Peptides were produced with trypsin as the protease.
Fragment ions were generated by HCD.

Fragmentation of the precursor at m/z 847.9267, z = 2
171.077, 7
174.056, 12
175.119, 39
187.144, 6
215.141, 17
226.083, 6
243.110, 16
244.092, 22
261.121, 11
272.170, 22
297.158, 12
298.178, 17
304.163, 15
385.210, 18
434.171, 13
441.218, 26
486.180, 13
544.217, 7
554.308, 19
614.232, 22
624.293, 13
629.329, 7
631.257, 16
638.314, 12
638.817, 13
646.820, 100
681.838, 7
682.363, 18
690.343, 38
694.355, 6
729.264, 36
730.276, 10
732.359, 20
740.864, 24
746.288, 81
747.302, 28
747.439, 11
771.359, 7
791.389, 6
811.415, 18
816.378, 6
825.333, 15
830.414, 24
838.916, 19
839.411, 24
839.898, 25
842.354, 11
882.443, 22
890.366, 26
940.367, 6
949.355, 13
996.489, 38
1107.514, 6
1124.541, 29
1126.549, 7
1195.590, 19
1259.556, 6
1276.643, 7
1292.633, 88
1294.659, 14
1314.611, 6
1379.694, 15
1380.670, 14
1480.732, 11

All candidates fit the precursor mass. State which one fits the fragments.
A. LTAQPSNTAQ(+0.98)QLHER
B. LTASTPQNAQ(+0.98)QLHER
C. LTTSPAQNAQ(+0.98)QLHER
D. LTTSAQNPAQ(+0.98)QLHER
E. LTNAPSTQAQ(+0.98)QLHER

C = LTTSPAQNAQ(+0.98)QLHER. Ion types: b and y; matched: 11 for A, 13 for B, 17 for C, 14 for D and 11 for E.

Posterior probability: 95%
Fragment matches: y11^2 (646.820) | y11 (1292.633) | y1 (175.119) | y8 (996.489) | y12^2 (690.343) | y9 (1124.541) | y3 (441.218) | p-NH3^2 (839.411) | y13^2 (740.864) | y7 (882.443) | y13-NH3^2 (732.359) | p-H2O^2 (838.916) | y10 (1195.590) | y4 (554.308) | b4-H2O (385.210) | y5 (682.363) | y6 (811.415) | b3-H2O (298.178) | b2 (215.141) | int QN (243.110) | y2 (304.163) | y11-NH3^2+i (638.817) | y11-NH3^2 (638.314) | int PAQ (297.158) | y13 (1480.732) | y9-NH3 (1107.514) | y14^2 (791.389) | a2 (187.144)